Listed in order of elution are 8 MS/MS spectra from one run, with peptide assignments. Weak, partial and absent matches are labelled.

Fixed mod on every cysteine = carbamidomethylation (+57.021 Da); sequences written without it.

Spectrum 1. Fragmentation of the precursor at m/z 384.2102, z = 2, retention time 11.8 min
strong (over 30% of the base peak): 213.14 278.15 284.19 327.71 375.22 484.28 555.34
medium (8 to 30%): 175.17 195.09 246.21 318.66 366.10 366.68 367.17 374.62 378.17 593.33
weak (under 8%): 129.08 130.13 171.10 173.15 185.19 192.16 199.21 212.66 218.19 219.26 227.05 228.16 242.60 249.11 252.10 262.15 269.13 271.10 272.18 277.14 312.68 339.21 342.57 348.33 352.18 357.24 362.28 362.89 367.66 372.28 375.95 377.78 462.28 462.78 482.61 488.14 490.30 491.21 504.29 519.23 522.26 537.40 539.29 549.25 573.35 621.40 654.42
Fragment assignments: [(175.17, "y1"), (246.21, "y2"), (484.28, "y4"), (555.34, "y5"), (278.15, "y5(2+)"), (654.42, "y6"), (327.71, "y6(2+)"), (213.14, "b2"), (284.19, "b3"), (522.26, "b5"), (593.33, "b6"), (537.40, "y5-H2O"), (195.09, "b2-H2O"), (504.29, "b5-H2O"), (185.19, "a2"), (375.22, "p-H2O(2+)")]
Candidate sequences:
1. (ac)-AVATHAR (prob. 75%)
2. none of these (prob. 25%)
Neutral mass: 766.406 Da

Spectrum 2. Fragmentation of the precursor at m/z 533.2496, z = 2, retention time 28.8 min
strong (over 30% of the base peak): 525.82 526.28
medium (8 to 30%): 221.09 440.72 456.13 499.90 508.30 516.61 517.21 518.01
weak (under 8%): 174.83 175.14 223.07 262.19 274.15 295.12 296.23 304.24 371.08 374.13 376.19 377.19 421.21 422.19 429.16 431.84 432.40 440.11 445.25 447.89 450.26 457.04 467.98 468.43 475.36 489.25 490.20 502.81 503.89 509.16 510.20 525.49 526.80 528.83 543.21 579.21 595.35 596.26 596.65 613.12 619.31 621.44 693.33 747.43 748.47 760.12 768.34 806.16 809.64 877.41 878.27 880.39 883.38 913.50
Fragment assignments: no ion series assigned
Candidate sequences: no confident match
Neutral mass: 1064.485 Da

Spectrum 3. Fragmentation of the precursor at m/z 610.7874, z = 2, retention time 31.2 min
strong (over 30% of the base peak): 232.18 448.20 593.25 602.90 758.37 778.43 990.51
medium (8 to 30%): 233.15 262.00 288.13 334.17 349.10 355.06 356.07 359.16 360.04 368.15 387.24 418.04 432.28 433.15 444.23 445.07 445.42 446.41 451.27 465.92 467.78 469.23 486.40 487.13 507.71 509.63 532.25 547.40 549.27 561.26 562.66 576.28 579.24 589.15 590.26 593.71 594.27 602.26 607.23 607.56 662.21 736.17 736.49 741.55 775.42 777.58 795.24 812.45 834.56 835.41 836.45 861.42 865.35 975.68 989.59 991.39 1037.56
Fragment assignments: no ion series assigned
Candidate sequences: none found
Neutral mass: 1219.560 Da

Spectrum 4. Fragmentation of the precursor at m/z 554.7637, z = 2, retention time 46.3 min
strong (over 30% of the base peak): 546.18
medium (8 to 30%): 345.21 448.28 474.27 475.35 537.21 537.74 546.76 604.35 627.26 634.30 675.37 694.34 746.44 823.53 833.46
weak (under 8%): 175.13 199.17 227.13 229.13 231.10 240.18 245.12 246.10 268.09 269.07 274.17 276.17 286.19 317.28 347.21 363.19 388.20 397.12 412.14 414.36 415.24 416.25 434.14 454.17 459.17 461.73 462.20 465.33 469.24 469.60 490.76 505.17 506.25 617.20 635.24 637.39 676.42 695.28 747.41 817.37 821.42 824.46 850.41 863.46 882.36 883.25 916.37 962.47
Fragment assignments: [(175.13, "y1"), (274.17, "y2"), (345.21, "y3"), (474.27, "y4"), (637.39, "y5"), (694.34, "y6"), (823.53, "y7"), (461.73, "y8(2+)"), (286.19, "b3"), (415.24, "b4"), (962.47, "y9-NH3"), (268.09, "b3-H2O"), (397.12, "b4-H2O"), (454.17, "b5-H2O"), (617.20, "b6-H2O"), (746.44, "b7-H2O"), (817.37, "b8-H2O"), (916.37, "b9-H2O"), (546.18, "p-H2O(2+)"), (695.28, "y6 M+1"), (747.41, "b7-H2O M+1"), (824.46, "y7 M+1")]
Candidate sequences:
1. EGVEGYEAVR (prob. 99%)
PTMs: none; Monoisotopic mass: 1107.5197 Da; Protein match: AAA+ ATPase domain-containing protein (AB1Y20_011111, A0AB34IND3); Neutral mass: 1107.513 Da; Residues the ladder does not order: E1-G2

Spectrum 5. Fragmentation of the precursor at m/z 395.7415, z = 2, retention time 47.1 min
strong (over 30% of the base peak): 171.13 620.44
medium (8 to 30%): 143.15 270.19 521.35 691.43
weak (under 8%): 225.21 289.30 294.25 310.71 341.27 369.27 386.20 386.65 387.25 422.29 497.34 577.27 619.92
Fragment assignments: [(294.25, "y2"), (422.29, "y3"), (521.35, "y4"), (620.44, "y5"), (310.71, "y5(2+)"), (691.43, "y6"), (171.13, "b2"), (270.19, "b3"), (369.27, "b4"), (497.34, "b5"), (143.15, "a2"), (386.65, "p-H2O(2+)")]
Candidate sequences:
1. VAVVQFK (prob. 95%)
PTMs: none; Monoisotopic mass: 789.4749 Da; Protein match: DUF6815 domain-containing protein (AB1Y20_007613, A0AB34IVD7); Neutral mass: 789.468 Da; Residues the ladder does not order: F6-K7

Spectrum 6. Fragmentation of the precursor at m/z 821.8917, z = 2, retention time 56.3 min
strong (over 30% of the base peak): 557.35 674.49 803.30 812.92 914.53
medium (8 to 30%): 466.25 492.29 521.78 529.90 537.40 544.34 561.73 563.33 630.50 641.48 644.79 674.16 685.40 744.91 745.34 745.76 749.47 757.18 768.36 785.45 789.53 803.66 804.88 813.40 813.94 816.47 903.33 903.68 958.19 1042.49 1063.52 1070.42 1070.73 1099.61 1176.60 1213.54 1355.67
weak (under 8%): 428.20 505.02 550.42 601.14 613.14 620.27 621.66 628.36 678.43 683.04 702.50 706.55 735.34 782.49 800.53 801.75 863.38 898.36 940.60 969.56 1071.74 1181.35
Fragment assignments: [(557.35, "y5"), (628.36, "y6"), (685.40, "y7"), (800.53, "y8"), (914.53, "y10"), (1042.49, "y12"), (521.78, "y12(2+)"), (1099.61, "y13"), (550.42, "y13(2+)"), (1213.54, "y14"), (1355.67, "y16"), (678.43, "y16(2+)"), (544.34, "b5"), (601.14, "b6"), (782.49, "y8-H2O"), (768.36, "b9-H2O"), (812.92, "p-H2O(2+)")]
Candidate sequences:
1. WTAANGGAGGDGAPTLAR (prob. 80%)
2. none of these (prob. 20%)
Neutral mass: 1641.769 Da

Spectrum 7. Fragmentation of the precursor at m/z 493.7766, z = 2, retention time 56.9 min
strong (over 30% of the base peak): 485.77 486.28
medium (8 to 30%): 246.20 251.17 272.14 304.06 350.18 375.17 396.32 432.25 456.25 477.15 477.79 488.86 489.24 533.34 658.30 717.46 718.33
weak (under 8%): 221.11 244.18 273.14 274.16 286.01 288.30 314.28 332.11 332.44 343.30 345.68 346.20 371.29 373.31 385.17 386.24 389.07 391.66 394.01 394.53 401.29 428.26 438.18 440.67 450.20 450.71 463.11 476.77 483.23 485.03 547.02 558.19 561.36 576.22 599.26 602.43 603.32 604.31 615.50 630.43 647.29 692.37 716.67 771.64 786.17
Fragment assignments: no ion series assigned
Candidate sequences: no reliable match
Neutral mass: 985.539 Da

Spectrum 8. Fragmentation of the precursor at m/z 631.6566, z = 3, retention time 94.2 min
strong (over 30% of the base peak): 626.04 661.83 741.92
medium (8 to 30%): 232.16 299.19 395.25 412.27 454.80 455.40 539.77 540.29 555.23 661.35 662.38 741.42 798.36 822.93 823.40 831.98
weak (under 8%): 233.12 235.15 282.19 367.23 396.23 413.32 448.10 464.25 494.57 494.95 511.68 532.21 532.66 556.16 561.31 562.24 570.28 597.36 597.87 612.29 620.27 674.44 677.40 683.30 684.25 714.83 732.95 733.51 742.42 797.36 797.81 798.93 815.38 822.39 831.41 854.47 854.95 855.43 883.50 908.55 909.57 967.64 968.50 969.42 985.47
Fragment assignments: [(555.23, "y4"), (677.40, "y12(2+)"), (741.92, "y13(2+)"), (798.36, "y14(2+)"), (540.29, "b5"), (597.36, "b6"), (299.19, "b6(2+)"), (823.40, "b8"), (412.27, "b8(2+)"), (626.04, "p-H2O(3+)"), (556.16, "y4 M+1")]
Candidate sequences:
1. EPALEGEPSLAMLHSRR (prob. 40%)
2. none of these (prob. 60%)
Neutral mass: 1891.948 Da

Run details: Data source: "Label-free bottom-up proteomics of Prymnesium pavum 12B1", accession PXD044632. The sample was sourced from Prymnesium parvum. Sample details: strain: 12B1; material: lyophilized cell pellet; extract: tryptic peptides (urea/SDS lysate). The peptides come from proteins digested with trypsin. Instrument = Orbitrap Fusion; fragmentation = CID. Fragment tolerance: 0.5 m/z.